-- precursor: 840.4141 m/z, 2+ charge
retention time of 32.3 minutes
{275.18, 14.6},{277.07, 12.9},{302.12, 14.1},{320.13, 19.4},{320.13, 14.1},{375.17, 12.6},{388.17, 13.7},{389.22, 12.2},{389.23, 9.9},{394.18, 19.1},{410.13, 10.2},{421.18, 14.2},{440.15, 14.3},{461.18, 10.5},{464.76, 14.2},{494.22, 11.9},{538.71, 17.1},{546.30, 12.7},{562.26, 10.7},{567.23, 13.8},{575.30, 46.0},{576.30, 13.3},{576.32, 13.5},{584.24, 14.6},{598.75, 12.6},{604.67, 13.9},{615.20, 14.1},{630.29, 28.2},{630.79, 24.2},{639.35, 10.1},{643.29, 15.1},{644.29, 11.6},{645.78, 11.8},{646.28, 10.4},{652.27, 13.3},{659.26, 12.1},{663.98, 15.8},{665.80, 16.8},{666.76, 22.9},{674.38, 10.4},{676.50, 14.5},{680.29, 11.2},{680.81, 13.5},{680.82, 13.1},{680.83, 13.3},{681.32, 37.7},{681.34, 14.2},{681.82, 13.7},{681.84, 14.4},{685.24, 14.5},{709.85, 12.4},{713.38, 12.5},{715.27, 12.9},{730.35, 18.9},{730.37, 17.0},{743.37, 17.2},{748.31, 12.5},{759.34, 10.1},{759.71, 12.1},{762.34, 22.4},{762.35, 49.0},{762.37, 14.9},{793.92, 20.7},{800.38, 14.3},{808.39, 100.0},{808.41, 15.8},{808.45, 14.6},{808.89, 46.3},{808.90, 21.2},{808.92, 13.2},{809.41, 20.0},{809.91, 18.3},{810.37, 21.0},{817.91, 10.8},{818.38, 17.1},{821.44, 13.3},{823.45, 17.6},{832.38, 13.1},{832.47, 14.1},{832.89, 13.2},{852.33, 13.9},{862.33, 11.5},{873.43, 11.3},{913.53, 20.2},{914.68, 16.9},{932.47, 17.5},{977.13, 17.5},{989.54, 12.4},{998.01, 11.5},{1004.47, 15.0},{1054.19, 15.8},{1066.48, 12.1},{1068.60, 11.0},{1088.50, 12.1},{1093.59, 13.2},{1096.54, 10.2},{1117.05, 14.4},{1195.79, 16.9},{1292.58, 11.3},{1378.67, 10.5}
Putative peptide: GVYTYM[+15.9949]QFVWNKK
P(correct): 0.90
Mods: oxidation on M6
Chemical formula: C80H114N18O20S
Monoisotopic mass: 1678.8177 Da
Mass error: -2.4 ppm
Explained intensity: 17%
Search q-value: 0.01
Protein: Ribosomal protein L15 (A0A7L5NT13)
Protein positions: 2-14
Interpreted peaks: y2 (275.18); b3-H2O (302.12); b3 (320.13); b4 (421.18); y4 (575.30); y4 M+1 (576.30); b5 (584.24); y5 (674.38); y10^2 (681.32); b6-H2O (713.38); y11^2 (762.35); y6 (821.44); b9-NH3 (1088.50); y8 (1096.54)

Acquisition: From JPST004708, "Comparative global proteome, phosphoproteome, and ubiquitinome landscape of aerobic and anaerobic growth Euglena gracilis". Taxon: Euglena gracilis. Sample conditions: strain: NIES-48; material: cells; treatment: anaerobic (sealed, dark, no shaking, 2 days); medium: nitrogen-free modified Cramer-Myers medium pH 3.5; extract: K-epsilon-GG ubiquitin remnant peptide enrichment; method: timsTOF HT, 60 min gradient, DDA. Peptides were generated by digestion with trypsin. Fragment masses are of low resolution, good to about 0.5 m/z.